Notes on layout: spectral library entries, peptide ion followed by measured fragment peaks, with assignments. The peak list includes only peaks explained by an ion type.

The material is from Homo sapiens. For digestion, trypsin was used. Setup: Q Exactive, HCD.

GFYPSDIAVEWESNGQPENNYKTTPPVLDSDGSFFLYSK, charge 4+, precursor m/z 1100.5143
[120.081, 2744] imm(F);
[129.102, 1621] y1-H2O;
[130.086, 613] y1-NH3;
[136.075, 10000] imm(Y);
[147.112, 1008] y1;
[159.091, 903] imm(W);
[177.102, 1531] a2;
[205.097, 1412] b2;
[227.102, 510] internal PE;
[229.118, 795] internal DI;
[234.144, 3586] y2;
[259.104, 471] internal SNG;
[294.181, 1584] internal PPV;
[298.119, 543] internal EW-H2O;
[300.117, 2542] internal PSD;
[316.129, 723] internal EW;
[341.146, 475] internal PEN;
[368.160, 1356] b3;
[387.162, 535] internal SNGQ;
[397.207, 3704] y3;
[407.265, 1193] internal PPVL;
[413.202, 1608] internal PSDI;
[445.170, 499] internal EWE;
[455.187, 596] internal PENN;
[463.183, 637] internal YPSD;
[484.240, 2148] internal PSDIA;
[510.291, 2277] y4;
[522.291, 1907] internal PPVLD;
[583.308, 2245] internal PSDIAV;
[618.248, 969] internal PENNY;
[657.358, 2075] y5;
[746.347, 1138] internal PENNYK;
[752.358, 620] a7;
[762.342, 660] b7-H2O;
[780.353, 1550] b7;
[804.427, 1526] y6;
[823.394, 457] a8;
[827.408, 941] y15-H2O²⁺;
[833.381, 544] b8-H2O;
[836.414, 7661] y15²⁺;
[851.394, 1428] b8;
[891.464, 1000] y7;
[922.459, 455] a9;
[932.441, 830] b9-H2O;
[948.478, 4697] y8;
[950.463, 2310] b9;
[1045.491, 446] y28³⁺;
[1046.490, 490] y9-NH3;
[1061.488, 529] b10-H2O;
[1063.506, 2400] y9;
[1150.538, 3923] y10;
[1301.129, 663] y23-H2O²⁺;
[1310.132, 4043] y23²⁺;
[1378.650, 2214] y12;
[1394.622, 576] b12;
[1477.720, 609] y13;
[1503.201, 454] y27²⁺;
[1574.770, 1169] y14;
[1653.806, 593] y15-H2O;
[1671.824, 3662] y15;
[1780.782, 490] b16
How sure: 99%

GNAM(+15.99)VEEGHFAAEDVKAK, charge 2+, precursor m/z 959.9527
[129.102, 8192] y1-H2O;
[130.085, 330] y1-NH3;
[147.112, 979] y1;
[172.071, 1420] b2;
[200.138, 918] y2-H2O;
[218.150, 3077] y2;
[219.078, 711] internal AM(+15.99);
[228.169, 803] internal VK;
[243.109, 3788] b3;
[316.112, 307] internal EEG;
[326.144, 740] b4-CH4SO;
[328.232, 643] y3-H2O;
[346.245, 3315] y3;
[373.115, 747] b4-NH3;
[390.144, 2538] b4;
[425.213, 1502] b5-CH4SO;
[445.312, 3831] y4;
[461.213, 756] a5;
[472.182, 760] b5-NH3;
[489.214, 1051] b5;
[560.339, 1771] y5;
[618.247, 643] b6;
[671.270, 669] b13-H2O²⁺;
[689.381, 1401] y6;
[715.841, 632] y13²⁺;
[737.791, 575] b14²⁺;
[760.418, 1827] y7;
[765.376, 910] y14²⁺;
[806.903, 962] y15-CH4SO²⁺;
[831.457, 2482] y8;
[838.894, 319] y15²⁺;
[874.416, 1151] y16²⁺;
[877.381, 1025] b9-CH4SO;
[878.384, 1050] b17-NH3²⁺;
[886.891, 1281] b17²⁺;
[927.951, 10000] prec-CH4SO²⁺;
[941.379, 1372] b9;
[950.945, 1877] prec-H2O²⁺;
[978.523, 3058] y9;
[1088.441, 961] b10;
[1115.581, 2003] y10;
[1159.487, 1125] b11;
[1172.603, 3878] y11;
[1230.506, 906] b12;
[1301.645, 2626] y12;
[1359.545, 776] b13;
[1410.586, 1902] b14-CH4SO;
[1412.672, 505] y13-H2O;
[1413.672, 572] y13-NH3;
[1430.689, 3930] y13;
[1474.585, 2243] b14;
[1509.660, 1516] b15-CH4SO;
[1529.756, 1834] y14;
[1573.656, 1840] b15
How sure: 99%

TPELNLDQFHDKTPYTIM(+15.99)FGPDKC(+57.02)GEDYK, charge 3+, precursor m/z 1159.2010
[110.071, 1429] imm(H);
[129.102, 3134] y1-H2O;
[130.086, 1365] y1-NH3;
[136.075, 1185] imm(Y);
[147.112, 2362] y1;
[171.112, 1876] a2;
[199.107, 2725] b2;
[227.102, 1728] internal PE;
[310.139, 1088] b3-H2O;
[310.176, 10000] y2;
[328.150, 4936] b3;
[340.186, 1075] internal PEL;
[413.238, 1425] a4;
[425.201, 1532] y3;
[441.233, 2360] b4;
[555.277, 2644] b5;
[611.265, 1443] y5;
[668.359, 1650] b6;
[770.371, 1204] b13²⁺;
[770.873, 1627] b13²⁺ isotope;
[771.294, 1709] y6;
[783.385, 3087] b7;
[899.388, 4118] y7;
[936.927, 1091] y16-CH4SO²⁺;
[942.450, 1376] b16-NH3²⁺;
[950.954, 1146] b16²⁺;
[951.456, 1721] b16²⁺ isotope;
[968.921, 2602] y16²⁺;
[969.424, 4527] y16²⁺ isotope;
[998.482, 1620] b17-H2O²⁺;
[1007.494, 1780] b17²⁺;
[1058.516, 881] b9;
[1081.007, 1265] b18²⁺;
[1083.496, 1211] y18²⁺;
[1084.001, 2141] y18²⁺ isotope;
[1111.473, 4082] y9;
[1137.855, 1247] prec-CH4SO³⁺;
[1153.529, 5100] prec-NH3³⁺;
[1168.487, 4828] y10;
[1209.536, 1867] y20²⁺;
[1310.600, 1874] b11;
[1315.560, 3679] y11;
[1398.589, 1804] y12-CH4SO;
[1399.602, 1829] y12-CH4SO isotope;
[1438.694, 1212] b12;
[1439.697, 1476] b12 isotope;
[1461.658, 1214] b25²⁺;
[1462.586, 1888] y12;
[1463.591, 1995] y12 isotope;
[1936.826, 1174] y16
How sure: 99%

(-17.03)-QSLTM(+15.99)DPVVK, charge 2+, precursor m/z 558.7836
[101.071, 859] imm(Q);
[129.102, 9302] y1-H2O;
[130.086, 5640] y1-NH3;
[147.113, 9258] y1;
[171.076, 679] a2;
[228.170, 846] y2-H2O;
[246.181, 5215] y2;
[284.160, 712] a3;
[294.145, 1097] b3-H2O;
[296.196, 1329] internal PVV;
[312.155, 1826] b3;
[364.117, 2023] internal TM(+15.99)D;
[371.210, 1161] y7-CH4SO²⁺;
[395.192, 4604] b4-H2O;
[403.209, 1677] y7²⁺;
[413.203, 3071] b4;
[442.301, 10000] y4;
[459.188, 848] internal M(+15.99)DPV;
[542.227, 1442] b5-H2O;
[640.366, 1859] y6-CH4SO;
[657.252, 1990] b6-H2O;
[675.261, 999] b6;
[704.362, 5005] y6;
[741.413, 2136] y7-CH4SO;
[805.410, 4985] y7
How sure: 99%

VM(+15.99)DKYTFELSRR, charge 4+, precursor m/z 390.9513
[102.055, 468] imm(E);
[112.087, 562] imm(R-NH3);
[120.081, 2947] imm(F);
[136.076, 3208] imm(Y);
[175.119, 2477] y1;
[221.128, 1237] internal TF-CO;
[244.129, 570] internal DK;
[247.110, 399] b2;
[249.123, 897] internal TF;
[263.069, 583] internal M(+15.99)D;
[266.172, 2274] y4²⁺;
[269.820, 128] y6³⁺;
[277.118, 265] internal FE;
[321.687, 401] y5-H2O²⁺;
[330.692, 1849] y5²⁺;
[362.137, 150] b3;
[374.951, 389] prec-CH4SO⁴⁺;
[375.201, 152] prec-CH4SO⁴⁺ isotope;
[400.556, 648] y9³⁺;
[401.225, 1010] y3-NH3;
[404.227, 4385] y6²⁺;
[418.251, 383] y3;
[438.898, 634] y10³⁺;
[445.745, 613] y7-H2O²⁺;
[446.240, 934] y7-NH3²⁺;
[454.750, 6631] y7²⁺;
[472.219, 267] b4-H2O;
[486.268, 144] internal ELSR;
[487.909, 2021] y11³⁺;
[490.229, 400] b4;
[514.309, 1083] y4-NH3;
[527.276, 1165] y8-H2O²⁺;
[531.335, 457] y4;
[536.282, 10000] y8²⁺;
[591.322, 325] y9-H2O²⁺;
[591.819, 564] y9-NH3²⁺;
[600.329, 2866] y9²⁺;
[643.351, 1130] y5-NH3;
[649.333, 428] y10-NH3²⁺;
[657.841, 1371] y10²⁺;
[660.377, 299] y5;
[790.421, 684] y6-NH3;
[891.468, 448] y7-NH3
How sure: 99%